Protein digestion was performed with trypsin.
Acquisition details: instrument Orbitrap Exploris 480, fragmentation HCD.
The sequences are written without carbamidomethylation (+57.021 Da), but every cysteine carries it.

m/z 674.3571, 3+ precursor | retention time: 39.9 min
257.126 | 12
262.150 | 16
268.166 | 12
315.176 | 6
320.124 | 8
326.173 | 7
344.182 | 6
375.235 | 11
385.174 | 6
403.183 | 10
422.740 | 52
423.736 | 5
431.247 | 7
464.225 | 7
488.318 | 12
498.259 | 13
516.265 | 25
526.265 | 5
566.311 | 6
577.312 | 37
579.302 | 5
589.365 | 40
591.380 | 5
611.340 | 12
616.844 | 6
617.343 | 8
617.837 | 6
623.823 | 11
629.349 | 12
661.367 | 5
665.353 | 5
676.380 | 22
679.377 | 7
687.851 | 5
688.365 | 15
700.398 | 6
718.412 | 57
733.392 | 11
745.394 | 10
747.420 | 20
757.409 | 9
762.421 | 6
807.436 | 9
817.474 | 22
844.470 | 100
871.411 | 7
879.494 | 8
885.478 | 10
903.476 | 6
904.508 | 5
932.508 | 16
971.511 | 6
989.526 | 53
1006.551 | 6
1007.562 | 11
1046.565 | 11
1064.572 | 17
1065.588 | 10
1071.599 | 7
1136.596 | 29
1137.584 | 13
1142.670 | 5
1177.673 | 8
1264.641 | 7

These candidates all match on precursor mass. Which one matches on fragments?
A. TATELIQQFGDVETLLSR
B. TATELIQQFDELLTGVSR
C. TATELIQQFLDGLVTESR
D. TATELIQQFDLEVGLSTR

The answer is A. The b and y ions that match come to 15 for A, 9 for B, 9 for C and 8 for D.

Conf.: 0.99
Matched peaks:
262.150: y2
375.235: y3
488.318: y4
589.365: y5
718.412: y6
817.474: y7
932.508: y8
989.526: y9
1136.596: y10
1264.641: y11
403.183: b4
516.265: b5
629.349: b6
757.409: b7
885.478: b8
700.398: y6-18
971.511: y9-18
623.823: y11-18^2+
687.851: y12-18^2+
385.174: b4-18
498.259: b5-18
611.340: b6-18
257.126: QQ internal
320.124: FGD internal
326.173: TEL-18 internal
344.182: TEL internal